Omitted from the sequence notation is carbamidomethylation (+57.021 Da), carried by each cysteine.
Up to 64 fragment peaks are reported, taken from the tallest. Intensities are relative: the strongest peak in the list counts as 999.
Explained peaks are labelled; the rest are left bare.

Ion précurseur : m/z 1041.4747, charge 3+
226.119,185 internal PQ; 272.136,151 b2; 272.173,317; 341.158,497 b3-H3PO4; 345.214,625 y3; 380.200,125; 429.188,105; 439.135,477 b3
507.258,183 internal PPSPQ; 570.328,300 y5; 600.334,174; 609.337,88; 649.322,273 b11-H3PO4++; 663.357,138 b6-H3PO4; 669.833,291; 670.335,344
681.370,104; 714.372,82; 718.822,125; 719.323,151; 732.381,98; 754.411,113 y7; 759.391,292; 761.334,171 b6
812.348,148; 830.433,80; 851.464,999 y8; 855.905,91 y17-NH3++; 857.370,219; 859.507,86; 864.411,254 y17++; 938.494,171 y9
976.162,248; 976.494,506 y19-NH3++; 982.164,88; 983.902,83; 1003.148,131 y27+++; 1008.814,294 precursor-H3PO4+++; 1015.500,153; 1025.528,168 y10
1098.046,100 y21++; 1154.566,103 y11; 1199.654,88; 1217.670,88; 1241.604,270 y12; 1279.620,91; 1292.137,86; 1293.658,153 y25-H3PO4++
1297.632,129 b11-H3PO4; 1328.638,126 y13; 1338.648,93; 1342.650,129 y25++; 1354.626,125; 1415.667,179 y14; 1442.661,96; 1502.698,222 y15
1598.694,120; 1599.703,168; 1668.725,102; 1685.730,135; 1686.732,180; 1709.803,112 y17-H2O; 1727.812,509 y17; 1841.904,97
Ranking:
* DRS(ph)PPKS(ph)PEKLPQSSSSESSPPSPQPTK: very strong
Mods: phosphorylation on S3 and phosphorylation on S7
Formula: C125H206N36O53P2
Monoisotopic mass: 3121.4006 Da
Mass error: +0.5 ppm
Neutral mass: 3121.402 Da
Order not fixed by the main ion series: P4-K6, P8-L11, P12-Q13, P22-S23, P24-Q25, P26-K28

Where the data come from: The study's record names Saccharomyces cerevisiae and Homo sapiens. Sample conditions: extract: phosphopeptides (Fe(III)-IMAC enrichment). Data acquired on Orbitrap Fusion Lumos.